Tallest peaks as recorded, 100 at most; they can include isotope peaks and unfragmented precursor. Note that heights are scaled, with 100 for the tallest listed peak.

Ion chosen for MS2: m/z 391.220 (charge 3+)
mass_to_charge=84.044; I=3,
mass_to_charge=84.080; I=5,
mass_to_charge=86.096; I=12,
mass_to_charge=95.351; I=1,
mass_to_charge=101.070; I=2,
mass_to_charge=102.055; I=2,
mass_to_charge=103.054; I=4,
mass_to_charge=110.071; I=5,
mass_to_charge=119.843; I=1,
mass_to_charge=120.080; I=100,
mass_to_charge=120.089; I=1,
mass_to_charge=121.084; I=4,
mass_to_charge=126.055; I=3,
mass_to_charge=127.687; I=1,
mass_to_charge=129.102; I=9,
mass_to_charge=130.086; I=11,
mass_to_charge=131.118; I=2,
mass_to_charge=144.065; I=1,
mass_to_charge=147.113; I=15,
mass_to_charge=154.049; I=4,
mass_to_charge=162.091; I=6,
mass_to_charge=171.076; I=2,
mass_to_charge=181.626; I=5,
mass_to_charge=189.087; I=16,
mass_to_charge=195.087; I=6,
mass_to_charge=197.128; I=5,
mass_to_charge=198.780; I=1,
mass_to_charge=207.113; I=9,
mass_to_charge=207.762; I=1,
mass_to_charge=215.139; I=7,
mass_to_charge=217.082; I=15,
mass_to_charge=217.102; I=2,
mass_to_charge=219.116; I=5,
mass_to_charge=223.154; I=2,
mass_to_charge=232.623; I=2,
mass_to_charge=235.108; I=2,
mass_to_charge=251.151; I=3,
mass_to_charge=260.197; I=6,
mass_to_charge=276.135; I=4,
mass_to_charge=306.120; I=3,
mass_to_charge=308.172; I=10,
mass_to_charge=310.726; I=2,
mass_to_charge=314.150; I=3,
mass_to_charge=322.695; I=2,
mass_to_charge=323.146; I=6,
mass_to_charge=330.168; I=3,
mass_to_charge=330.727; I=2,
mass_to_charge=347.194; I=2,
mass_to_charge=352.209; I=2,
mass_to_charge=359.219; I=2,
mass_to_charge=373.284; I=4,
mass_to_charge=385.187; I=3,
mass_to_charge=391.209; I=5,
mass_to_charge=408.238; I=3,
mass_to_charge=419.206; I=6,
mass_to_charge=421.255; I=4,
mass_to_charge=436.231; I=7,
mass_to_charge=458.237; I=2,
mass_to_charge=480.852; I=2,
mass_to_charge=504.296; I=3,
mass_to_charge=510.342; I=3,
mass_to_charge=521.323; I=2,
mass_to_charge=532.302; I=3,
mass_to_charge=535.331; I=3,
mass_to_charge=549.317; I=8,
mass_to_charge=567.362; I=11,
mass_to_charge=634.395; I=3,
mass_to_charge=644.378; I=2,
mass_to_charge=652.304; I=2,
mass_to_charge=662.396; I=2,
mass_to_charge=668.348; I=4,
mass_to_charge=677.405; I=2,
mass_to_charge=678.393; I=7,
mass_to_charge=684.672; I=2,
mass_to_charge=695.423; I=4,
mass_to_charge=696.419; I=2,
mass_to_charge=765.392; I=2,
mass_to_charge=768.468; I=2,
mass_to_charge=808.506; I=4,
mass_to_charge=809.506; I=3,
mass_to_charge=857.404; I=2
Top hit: FSELQGHLIK
ID confidence: 99%
Modifications: none
Matched intensity: 68%
Cleavages seen: 8 of 9
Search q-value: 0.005
Identified fragments: [(84.04, "immonium E-H2O"), (84.08, "immonium K-NH3"), (86.10, "immonium L/I"), (101.07, "immonium Q"), (102.06, "immonium E"), (110.07, "immonium H"), (120.08, "immonium F"), (121.08, "immonium F isotope"), (129.10, "y1-H2O"), (130.09, "y1-NH3"), (147.11, "y1"), (189.09, "int(SE-CO)"), (195.09, "int(GH)"), (207.11, "a2"), (217.08, "int(SE)"), (223.15, "int(HL-CO)"), (235.11, "b2"), (251.15, "int(HL)"), (260.20, "y2"), (308.17, "int(GHL)"), (323.15, "int(QGH)"), (330.17, "int(SEL)"), (373.28, "y3"), (421.26, "int(GHLI)"), (436.23, "int(LQGH)"), (510.34, "y4"), (567.36, "y5"), (678.39, "y6-NH3"), (695.42, "y6"), (808.51, "y7"), (809.51, "y7 isotope")]

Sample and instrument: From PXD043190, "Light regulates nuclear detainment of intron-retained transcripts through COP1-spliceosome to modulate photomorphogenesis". Sample: Arabidopsis thaliana. Experimental condition: genotype: DCS2 overexpression (YFP tag); treatment: immunoprecipitation bait DCS2 (YFP tag). The proteins were cleaved with trypsin. The mass spectrometer used was Orbitrap Fusion, with HCD as the fragmentation method.